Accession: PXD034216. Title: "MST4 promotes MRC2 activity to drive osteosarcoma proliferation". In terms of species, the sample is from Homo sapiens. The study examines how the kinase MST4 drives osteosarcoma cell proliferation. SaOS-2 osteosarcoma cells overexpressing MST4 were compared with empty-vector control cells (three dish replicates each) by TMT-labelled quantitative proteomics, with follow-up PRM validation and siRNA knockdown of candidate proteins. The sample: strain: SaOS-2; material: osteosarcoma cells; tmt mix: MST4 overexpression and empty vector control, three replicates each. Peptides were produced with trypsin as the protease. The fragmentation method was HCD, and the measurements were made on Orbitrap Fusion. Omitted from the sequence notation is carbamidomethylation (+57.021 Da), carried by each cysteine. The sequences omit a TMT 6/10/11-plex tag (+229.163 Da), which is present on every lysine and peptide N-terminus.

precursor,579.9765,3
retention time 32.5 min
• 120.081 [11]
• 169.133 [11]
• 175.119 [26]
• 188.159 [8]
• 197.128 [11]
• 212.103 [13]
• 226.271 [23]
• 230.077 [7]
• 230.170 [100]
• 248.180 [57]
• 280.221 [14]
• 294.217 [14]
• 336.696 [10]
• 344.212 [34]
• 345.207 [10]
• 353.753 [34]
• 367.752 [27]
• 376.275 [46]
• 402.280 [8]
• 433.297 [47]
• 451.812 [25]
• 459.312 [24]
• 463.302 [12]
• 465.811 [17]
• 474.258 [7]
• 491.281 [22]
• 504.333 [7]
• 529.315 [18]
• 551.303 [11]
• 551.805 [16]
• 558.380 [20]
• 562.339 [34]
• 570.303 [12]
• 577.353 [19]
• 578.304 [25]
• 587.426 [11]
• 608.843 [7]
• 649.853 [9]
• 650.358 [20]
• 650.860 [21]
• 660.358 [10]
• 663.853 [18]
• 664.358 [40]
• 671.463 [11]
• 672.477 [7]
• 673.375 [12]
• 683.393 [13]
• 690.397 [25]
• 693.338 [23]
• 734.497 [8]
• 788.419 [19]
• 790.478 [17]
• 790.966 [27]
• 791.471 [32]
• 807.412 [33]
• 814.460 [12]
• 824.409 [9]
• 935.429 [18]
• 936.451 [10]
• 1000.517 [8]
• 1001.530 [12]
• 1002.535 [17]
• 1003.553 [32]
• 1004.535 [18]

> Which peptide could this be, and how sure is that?
  NFSDNQLQEGK (very strong, 99%)

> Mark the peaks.
immonium F (120.081), intact tag (230.170), y4-H2O 2+ (336.696), b1 (344.212), y1 (376.275), y2 (433.297), b2-NH3 (474.258), b2 (491.281), y3 (562.339), y4-NH3 (673.375), y4 (690.397), b4 (693.338)

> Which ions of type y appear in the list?
y1, y2, y3 and y4.